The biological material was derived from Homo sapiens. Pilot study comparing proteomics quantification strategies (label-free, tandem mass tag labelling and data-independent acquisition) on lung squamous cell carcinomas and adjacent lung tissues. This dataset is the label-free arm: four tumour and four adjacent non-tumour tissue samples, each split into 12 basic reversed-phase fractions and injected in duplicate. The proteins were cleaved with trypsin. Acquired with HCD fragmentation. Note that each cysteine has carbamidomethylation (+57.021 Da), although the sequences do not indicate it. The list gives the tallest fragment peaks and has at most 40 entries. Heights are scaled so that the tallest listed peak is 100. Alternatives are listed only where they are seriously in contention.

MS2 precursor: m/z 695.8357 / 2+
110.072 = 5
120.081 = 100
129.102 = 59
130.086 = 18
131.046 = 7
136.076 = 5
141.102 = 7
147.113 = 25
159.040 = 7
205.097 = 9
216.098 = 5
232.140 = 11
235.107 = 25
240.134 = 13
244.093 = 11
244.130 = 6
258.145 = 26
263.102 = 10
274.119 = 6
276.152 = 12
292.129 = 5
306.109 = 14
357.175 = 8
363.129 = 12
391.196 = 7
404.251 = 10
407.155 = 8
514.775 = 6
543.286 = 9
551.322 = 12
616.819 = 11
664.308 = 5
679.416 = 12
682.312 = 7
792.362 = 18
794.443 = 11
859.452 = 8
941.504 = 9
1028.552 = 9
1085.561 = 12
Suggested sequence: (carb)-DFGSFDKFKEK (secure)
Chemical formula: C64H91N15O20 | Calculated monoisotopic mass: 1389.6565 Da | Precursor mass error: +0.3 ppm | Matched intensity: 82% | Protein match: Superoxide dismutase [Mn], mitochondrial (SOD2, P04179) | Position in protein: 124-134 | Species: Homo sapiens | Observed mass: 1389.657 Da | Order taken from the database: none
Peak assignments: 147.113 (y1) | 276.152 (y2) | 404.251 (y3) | 551.322 (y4) | 679.416 (y5) | 794.443 (y6) | 941.504 (y7) | 1028.552 (y8) | 514.775 (y8++) | 1085.561 (y9) | 543.286 (y9++) | 616.819 (y10++) | 159.040 (b1) | 306.109 (b2) | 363.129 (b3) | 129.102 (y1-H2O) | 130.086 (y1-NH3) | 258.145 (y2-H2O) | 131.046 (a1) | 205.097 (int. FG) | 235.107 (int. SF) | 244.130 (int. DK) | 263.102 (int. FD) | 274.119 (int. FGS-H2O) | 292.129 (int. FGS) | 391.196 (int. FDK) | 407.155 (int. GSFD) | 120.081 (imm. F)